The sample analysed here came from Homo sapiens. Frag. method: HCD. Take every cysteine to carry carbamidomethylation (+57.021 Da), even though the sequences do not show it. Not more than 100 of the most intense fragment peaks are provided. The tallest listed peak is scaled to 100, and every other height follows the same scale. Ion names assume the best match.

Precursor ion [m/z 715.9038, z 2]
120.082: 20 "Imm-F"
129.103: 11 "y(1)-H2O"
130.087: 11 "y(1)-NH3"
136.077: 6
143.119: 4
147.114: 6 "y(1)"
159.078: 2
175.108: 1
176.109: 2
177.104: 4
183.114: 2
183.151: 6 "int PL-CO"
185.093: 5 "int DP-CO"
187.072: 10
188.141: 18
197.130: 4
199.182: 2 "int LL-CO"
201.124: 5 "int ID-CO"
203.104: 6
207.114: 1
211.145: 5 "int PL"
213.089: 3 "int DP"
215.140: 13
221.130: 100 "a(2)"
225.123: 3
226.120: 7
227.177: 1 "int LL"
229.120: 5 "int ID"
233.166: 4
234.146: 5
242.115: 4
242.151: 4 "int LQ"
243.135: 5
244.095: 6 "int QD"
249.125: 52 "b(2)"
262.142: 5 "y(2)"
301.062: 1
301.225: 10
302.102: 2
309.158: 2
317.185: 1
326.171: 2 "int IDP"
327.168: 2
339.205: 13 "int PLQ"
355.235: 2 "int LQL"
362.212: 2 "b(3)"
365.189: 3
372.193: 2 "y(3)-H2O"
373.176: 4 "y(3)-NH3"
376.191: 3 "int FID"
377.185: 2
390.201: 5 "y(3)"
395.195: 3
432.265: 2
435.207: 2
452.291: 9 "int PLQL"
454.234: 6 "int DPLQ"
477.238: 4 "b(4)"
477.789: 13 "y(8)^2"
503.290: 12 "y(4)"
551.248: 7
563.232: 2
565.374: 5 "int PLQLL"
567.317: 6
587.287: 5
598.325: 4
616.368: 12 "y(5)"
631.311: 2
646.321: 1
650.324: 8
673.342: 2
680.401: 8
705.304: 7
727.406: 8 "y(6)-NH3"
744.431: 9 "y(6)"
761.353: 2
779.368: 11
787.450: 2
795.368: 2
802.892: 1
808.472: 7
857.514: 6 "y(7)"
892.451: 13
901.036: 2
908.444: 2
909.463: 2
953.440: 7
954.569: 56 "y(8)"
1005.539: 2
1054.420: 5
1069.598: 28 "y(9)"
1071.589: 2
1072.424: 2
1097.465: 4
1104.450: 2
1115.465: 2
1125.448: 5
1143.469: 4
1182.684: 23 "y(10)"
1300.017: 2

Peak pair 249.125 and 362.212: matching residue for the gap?
The difference is 113.087, which corresponds to leucine or isoleucine (L/I), residue mass 113.084.

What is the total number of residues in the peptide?
Its length is 12 residues.

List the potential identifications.
1. TFIDPLQLLQDK [confident]